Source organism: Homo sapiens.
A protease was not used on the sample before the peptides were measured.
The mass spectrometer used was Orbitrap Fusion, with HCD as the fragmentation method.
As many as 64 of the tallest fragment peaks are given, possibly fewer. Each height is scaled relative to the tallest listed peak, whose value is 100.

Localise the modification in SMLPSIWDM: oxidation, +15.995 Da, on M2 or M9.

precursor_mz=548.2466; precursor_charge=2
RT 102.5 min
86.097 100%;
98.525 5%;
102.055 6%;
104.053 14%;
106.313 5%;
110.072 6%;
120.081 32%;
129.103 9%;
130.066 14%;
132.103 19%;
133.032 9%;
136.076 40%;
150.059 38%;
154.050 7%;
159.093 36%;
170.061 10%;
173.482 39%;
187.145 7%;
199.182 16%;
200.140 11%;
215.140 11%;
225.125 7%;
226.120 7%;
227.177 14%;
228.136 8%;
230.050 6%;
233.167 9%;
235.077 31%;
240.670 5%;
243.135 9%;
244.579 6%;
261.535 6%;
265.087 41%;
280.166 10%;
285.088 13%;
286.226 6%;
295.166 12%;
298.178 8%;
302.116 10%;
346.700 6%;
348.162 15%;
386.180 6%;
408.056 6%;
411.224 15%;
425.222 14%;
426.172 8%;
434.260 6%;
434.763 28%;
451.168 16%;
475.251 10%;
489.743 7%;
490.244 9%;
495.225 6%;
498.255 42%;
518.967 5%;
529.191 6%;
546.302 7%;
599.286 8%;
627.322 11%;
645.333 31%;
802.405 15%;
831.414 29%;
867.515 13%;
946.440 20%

Looking at y1 at 150.059, b2 at 235.077 and y2 at 265.087, the match is with M2, not with M9. The peptide is SM(+15.99)LPSIWDM, with the modification on M2.

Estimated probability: 99%
Peak identities: y1 = 150.059, y2 = 265.087, y3 = 451.168, b2 = 235.077, b3 = 348.162, b6 = 645.333, b7 = 831.414, b8 = 946.440, b6-H2O = 627.322, internal LPS-H2O = 280.166, internal LPS = 298.178, internal PSIWD = 599.286, immonium L/I = 86.097, immonium M = 104.053, immonium W = 159.093